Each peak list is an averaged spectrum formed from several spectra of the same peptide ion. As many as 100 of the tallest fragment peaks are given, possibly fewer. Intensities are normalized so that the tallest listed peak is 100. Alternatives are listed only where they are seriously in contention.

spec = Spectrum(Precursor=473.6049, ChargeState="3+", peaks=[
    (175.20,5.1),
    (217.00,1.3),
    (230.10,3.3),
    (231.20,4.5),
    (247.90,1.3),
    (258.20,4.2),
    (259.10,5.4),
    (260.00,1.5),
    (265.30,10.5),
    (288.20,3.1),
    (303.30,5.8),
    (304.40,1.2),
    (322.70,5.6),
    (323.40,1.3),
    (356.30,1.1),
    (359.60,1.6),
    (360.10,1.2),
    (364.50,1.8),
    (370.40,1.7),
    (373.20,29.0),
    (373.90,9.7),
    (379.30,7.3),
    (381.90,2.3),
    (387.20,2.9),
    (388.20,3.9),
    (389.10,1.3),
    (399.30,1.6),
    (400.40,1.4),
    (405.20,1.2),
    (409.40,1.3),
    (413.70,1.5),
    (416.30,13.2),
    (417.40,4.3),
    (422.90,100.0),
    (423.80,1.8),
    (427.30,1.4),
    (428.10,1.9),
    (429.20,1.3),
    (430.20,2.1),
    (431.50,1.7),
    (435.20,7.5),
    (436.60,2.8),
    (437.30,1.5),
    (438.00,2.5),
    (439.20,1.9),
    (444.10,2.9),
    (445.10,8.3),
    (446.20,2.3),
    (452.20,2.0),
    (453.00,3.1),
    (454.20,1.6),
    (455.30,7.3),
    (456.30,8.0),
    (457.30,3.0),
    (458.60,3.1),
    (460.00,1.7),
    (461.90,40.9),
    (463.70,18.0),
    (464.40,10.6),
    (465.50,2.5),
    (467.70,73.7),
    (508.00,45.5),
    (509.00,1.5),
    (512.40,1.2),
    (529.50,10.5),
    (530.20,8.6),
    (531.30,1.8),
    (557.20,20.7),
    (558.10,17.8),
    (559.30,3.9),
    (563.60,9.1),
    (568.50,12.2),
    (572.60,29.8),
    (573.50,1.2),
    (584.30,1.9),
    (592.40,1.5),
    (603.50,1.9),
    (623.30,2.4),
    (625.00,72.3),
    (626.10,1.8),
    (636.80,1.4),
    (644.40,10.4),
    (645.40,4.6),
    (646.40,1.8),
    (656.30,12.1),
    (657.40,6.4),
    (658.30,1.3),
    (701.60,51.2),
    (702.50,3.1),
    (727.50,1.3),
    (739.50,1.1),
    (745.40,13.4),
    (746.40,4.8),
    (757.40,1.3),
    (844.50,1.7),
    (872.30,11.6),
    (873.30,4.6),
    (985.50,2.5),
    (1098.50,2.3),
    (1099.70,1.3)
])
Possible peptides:
  QFEGIVTDLIKR	99%
Modifications: none | Formula: C64H107N17O19 | Monoisotopic mass: 1417.7929 Da | Matched intensity: 52% | Backbone bonds with an ion: 9 of 11 | Species: Rattus norvegicus
Peaks accounted for:
mz,ion
175.20,y1
303.30,y2
416.30,y3
529.50,y4
265.30,y4²⁺
644.40,y5
322.70,y5²⁺
745.40,y6
373.20,y6²⁺
422.90,y7²⁺
508.00,y9²⁺
572.60,y10²⁺
258.20,b2-H2O
259.10,b2-NH3
387.20,b3-H2O
444.10,b4-H2O
445.10,b4-NH3
557.20,b5-H2O
656.30,b6-H2O
379.30,b7-H2O²⁺
985.50,b9-H2O
467.70,p-H2O³⁺
417.40,y3 iso1
446.20,b4-NH3 iso1
645.40,y5 iso1
657.40,b6-H2O iso1
746.40,y6 iso1

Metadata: Sample species: Rattus norvegicus. Acquired with CID fragmentation. Fragment tolerance: 0.5 m/z.